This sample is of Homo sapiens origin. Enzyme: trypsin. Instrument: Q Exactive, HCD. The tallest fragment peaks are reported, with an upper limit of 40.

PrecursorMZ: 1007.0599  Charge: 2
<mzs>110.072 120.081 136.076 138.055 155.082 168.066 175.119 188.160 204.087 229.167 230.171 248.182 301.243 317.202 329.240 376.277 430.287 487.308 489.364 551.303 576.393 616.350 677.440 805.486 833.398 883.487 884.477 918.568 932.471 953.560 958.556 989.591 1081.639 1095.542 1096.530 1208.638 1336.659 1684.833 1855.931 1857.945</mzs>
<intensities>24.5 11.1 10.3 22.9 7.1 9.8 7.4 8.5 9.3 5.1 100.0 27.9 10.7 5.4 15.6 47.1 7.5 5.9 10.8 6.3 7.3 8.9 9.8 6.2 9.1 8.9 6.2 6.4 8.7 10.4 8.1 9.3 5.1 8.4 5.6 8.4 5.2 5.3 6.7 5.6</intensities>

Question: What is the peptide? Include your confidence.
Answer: [TMT6plex]-VTGEGC[Carbamidomethyl]VYLQTSLK[TMT6plex] - 0.99

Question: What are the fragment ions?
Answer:
136.076  imm. Y
230.171  tag ion
301.243  a(1)
329.240  b(1)
376.277  y(1)
430.287  b(2)
487.308  b(3)
489.364  y(2)
576.393  y(3)
616.350  b(4)
677.440  y(4)
805.486  y(5)
833.398  b(6)
918.568  y(6)
932.471  b(7)
1081.639  y(7)
1095.542  b(8)
1208.638  b(9)
1336.659  b(10)

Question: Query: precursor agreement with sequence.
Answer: The m/z calculates to 1007.0582, so the error is +1.7 ppm.

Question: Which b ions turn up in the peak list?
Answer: b1, b2, b3, b4, b6, b7, b8, b9 and b10.

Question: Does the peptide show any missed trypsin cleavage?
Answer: No, none.